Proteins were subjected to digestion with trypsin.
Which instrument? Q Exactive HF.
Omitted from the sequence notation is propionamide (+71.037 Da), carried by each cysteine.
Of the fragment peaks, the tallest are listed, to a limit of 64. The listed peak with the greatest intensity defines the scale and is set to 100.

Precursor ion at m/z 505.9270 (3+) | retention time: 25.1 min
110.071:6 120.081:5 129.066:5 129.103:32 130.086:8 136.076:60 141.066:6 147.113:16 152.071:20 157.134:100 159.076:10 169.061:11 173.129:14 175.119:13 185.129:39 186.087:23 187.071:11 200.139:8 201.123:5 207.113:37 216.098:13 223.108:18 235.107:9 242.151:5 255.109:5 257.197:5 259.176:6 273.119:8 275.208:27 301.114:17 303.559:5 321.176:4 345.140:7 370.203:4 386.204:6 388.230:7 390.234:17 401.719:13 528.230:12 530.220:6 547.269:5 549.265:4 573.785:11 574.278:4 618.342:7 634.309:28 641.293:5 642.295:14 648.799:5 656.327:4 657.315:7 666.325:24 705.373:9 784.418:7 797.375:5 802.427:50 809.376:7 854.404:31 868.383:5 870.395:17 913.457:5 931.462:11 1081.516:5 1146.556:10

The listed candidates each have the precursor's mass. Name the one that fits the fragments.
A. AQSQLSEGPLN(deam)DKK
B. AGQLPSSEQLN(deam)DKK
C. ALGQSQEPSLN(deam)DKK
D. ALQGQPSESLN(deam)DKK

C - ALGQSQEPSLN(deam)DKK. Per candidate, the matched b and y ions number 4 for A, 8 for B, 14 for C and 10 for D.

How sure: secure, 98%
Ion assignments: 147.113 (y1), 275.208 (y2), 390.234 (y3), 618.342 (y5), 705.373 (y6), 802.427 (y7), 401.719 (y7^2+), 931.462 (y8), 1146.556 (y10), 573.785 (y10^2+), 666.325 (y12^2+), 185.129 (b2), 242.151 (b3), 370.203 (b4), 129.103 (y1-18), 130.086 (y1-17), 257.197 (y2-18), 784.418 (y7-18), 913.457 (y8-18), 657.315 (y12-18^2+), 157.134 (a2), 173.129 (internal SL-28), 186.087 (internal GQ), 201.123 (internal SL), 216.098 (internal QS), 255.109 (internal GQS-18), 273.119 (internal GQS), 345.140 (internal SQE), 386.204 (internal LGQS), 528.230 (internal PSLN(deam)D), 656.327 (internal PSLN(deam)DK)